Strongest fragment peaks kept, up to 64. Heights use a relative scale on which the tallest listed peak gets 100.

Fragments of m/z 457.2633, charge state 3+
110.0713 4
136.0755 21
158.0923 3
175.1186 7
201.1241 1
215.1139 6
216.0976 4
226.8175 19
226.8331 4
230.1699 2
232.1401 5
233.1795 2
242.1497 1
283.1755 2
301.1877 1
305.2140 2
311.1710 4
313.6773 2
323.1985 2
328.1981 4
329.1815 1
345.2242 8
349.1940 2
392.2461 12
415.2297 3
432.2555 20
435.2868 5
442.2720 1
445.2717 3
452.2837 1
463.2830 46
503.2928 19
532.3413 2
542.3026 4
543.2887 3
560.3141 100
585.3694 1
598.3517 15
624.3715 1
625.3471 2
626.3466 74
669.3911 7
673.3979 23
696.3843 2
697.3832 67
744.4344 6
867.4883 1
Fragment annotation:
136.0755  immonium Y
158.0923  y1-NH3
175.1186  y1
201.1241  internal SL
215.1139  y2-NH3
216.0976  internal GAS
232.1401  y2
242.1497  internal ALG
305.2140  tag ion
328.1981  y3-NH3
329.1815  internal LGAS
345.2242  y3
392.2461  b1
415.2297  y4-NH3
432.2555  y4
435.2868  a2
445.2717  b2-H2O
463.2830  b2
503.2928  y5
542.3026  y6-H2O
543.2887  y6-NH3
560.3141  y6
598.3517  a3
626.3466  b3
669.3911  a4
673.3979  y7
697.3832  b4
744.4344  y8
867.4883  b6
Putative peptide: [+304.2071]-SAYALGASLGR
Est. probability: 99%
Mods: a TMTpro tag on the N-terminus
Mass error: -0.4 ppm
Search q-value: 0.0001
Order not shown by the fragments: none

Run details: The peptides result from digestion with trypsin. Instrument = Orbitrap Fusion Lumos.